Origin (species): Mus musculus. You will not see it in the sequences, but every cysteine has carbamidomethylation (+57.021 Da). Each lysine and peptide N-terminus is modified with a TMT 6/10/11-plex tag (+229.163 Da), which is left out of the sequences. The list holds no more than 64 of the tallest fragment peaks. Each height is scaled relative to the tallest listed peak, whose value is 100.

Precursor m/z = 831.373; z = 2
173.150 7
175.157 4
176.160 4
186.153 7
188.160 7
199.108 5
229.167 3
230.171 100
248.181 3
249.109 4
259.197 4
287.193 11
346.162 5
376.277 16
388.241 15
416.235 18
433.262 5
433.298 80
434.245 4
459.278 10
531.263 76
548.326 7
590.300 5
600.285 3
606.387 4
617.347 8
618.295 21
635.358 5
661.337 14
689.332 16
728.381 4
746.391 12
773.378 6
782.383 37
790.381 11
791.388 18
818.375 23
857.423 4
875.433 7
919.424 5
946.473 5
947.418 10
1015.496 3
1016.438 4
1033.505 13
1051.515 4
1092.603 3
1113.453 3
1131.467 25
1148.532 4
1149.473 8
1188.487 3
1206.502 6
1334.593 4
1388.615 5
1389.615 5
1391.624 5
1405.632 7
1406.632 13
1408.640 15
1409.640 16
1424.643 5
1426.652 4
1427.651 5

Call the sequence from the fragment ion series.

The precursor's neutral mass is 1660.731 Da, given m/z 831.373 and charge 2+.

y ions: C-terminus first, starting mass water plus a proton (19.018):
y1 376.277: +357.259 = K(+229.16)
y2 433.298: +57.021 = G
y3 548.326: +115.028 = D
Between the last y ion and the whole peptide (MH+): 1113.41 = a gap of unknown composition

b series, N-terminal residue first, counted from a proton (1.007):
b1 287.193: +286.186 = G with the terminal +229.16
b2 416.235: +129.042 = E
b3 531.263: +115.028 = D
b4 618.295: +87.032 = S
b5 689.332: +71.037 = A
b6 818.375: +129.043 = E
b7 947.418: +129.043 = E

b 947.418 plus y 548.326 differs from the neutral mass plus two protons by 167.00 = S(+79.97)

The matching sequence is GEDSAEES(+79.97)DGK, which has a calculated mass of 1660.723 Da.

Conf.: 0.99
Fragment ions: {"376.277": "y1", "433.298": "y2", "548.326": "y3", "287.193": "b1", "416.235": "b2", "531.263": "b3", "618.295": "b4", "689.332": "b5", "818.375": "b6", "947.418": "b7", "617.347": "y4-H3PO4", "746.391": "y5-H3PO4", "875.433": "y6-H3PO4", "946.473": "y7-H3PO4", "1033.505": "y8-H3PO4", "1148.532": "y9-H3PO4", "600.285": "b4-H2O", "1016.438": "b8-H3PO4", "1188.487": "b10-H3PO4", "259.197": "a1", "388.241": "a2", "590.300": "a4", "661.337": "a5", "790.381": "a6", "919.424": "a7", "782.383": "p-H3PO4++", "230.171": "tag ion"}